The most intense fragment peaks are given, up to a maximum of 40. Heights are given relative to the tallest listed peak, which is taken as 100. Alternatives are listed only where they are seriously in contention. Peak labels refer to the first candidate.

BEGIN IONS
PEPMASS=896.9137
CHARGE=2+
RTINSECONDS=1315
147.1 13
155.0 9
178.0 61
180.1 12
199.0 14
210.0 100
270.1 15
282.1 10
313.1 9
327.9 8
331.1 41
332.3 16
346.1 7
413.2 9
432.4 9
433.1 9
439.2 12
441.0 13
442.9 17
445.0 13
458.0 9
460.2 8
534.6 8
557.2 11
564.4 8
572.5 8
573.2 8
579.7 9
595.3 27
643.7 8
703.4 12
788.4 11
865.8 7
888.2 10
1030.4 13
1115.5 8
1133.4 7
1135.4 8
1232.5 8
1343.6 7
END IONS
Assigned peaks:
147.1	y1 or a2
313.1	y3-H2O
331.1	y3
433.1	b4
573.2	y10++
888.2	prec-H2O++
1343.6	y12-NH3
Peptide call: SSEETDDNKQNTLPSK, probability 75%
Precursor neutral mass: 1791.813 Da

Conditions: Digest: trypsin. Fragmentation: HCD. MS2 resolution: low (0.5 m/z tolerance).